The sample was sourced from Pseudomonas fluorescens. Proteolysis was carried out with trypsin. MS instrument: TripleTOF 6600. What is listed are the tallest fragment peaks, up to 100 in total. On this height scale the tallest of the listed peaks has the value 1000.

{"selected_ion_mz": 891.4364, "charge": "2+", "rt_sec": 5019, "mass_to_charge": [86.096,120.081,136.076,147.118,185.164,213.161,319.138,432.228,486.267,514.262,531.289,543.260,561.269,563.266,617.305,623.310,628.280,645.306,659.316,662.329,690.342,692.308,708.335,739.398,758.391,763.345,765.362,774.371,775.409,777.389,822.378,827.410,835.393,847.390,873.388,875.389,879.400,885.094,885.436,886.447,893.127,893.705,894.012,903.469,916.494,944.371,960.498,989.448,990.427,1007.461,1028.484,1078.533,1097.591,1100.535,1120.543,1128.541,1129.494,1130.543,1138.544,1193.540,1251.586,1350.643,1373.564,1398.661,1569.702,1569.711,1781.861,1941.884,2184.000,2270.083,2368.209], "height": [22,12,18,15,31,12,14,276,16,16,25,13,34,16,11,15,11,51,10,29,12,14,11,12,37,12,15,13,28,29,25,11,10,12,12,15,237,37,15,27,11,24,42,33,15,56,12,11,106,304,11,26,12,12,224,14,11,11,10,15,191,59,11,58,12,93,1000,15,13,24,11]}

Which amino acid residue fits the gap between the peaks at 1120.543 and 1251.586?
The spacing of 131.043 matches methionine (M), whose residue mass is 131.040.

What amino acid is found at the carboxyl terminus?
Lysine, i.e. K.

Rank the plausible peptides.
VIGNFMIQGGGFEPGMK
Estimated confidence: very high, 99%

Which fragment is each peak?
{"precursor": 1781.86, "y10": 1007.46, "y4": 432.23, "y9": 879.40, "y11": 1120.54, "y12": 1251.59, "y10-NH3": 990.43, "y15": 1569.71, "b13": 1350.64, "y13": 1398.66, "b6-NH3": 645.31, "b7-NH3": 758.39, "y5": 561.27, "b8": 903.47, "a2": 185.16, "b6": 662.33, "b7": 775.41, "b8-NH3": 886.45, "y8": 822.38, "b5": 531.29, "imm L/I": 86.10, "b5-NH3": 514.26, "y7": 765.36, "int. GNF": 319.14, "y5-H2O": 543.26, "imm F": 120.08, "b2": 213.16, "b9": 960.50, "y6": 708.34, "y10-H2O": 989.45}

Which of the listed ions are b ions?
b2, b5, b6, b7, b8, b9 and b13.

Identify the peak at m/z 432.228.
m/z 432.228, ion y4, the last 4 residues (PGMK), charge 1+.

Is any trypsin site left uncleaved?
No missed cleavages.

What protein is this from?
Peptidyl-prolyl cis-trans isomerase (PS645_03476, A0A5E6UHD9), residues 87 to 103 (shared; other genes: 37).